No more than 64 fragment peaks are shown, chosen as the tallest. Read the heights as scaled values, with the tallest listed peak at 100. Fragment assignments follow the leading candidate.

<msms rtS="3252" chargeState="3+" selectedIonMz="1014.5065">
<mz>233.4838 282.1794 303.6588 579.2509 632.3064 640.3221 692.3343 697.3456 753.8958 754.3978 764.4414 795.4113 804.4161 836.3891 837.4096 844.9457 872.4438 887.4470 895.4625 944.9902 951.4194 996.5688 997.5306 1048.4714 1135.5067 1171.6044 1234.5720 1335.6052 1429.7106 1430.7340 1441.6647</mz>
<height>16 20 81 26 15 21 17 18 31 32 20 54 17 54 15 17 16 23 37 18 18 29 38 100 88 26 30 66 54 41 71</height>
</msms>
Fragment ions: 579.2509: y6, 692.3343: y7 +L, 836.3891: y9 +GS, 951.4194: y10 +D, 1048.4714: y11 +P, 1135.5067: y12 +S, 1234.5720: y13 +V, 1335.6052: y14 +T, 764.4414: b6, 640.3221: b11++, 753.8958: b13++ +LN, 804.4161: b14++ +T, 997.5306: b18++, 282.1794: b2-NH3, 795.4113: b14-H2O++, 844.9457: b15-H2O++, 895.4625: b16-H2O++, 944.9902: b17-H2O++, 754.3978: b13++ M+1
First choice: LK[+57.0215]TNHIGHTGYLNTVTVSPDGSLC[+57.0215]ASGGK
Posterior probability: 35%
Competing matches: none found

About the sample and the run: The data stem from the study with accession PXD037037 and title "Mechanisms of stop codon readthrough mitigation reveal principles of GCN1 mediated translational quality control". Organisms in this study: Caenorhabditis elegans and Homo sapiens. Proteolytic enzyme: trypsin. Acquisition details: instrument Q Exactive HF, fragmentation HCD.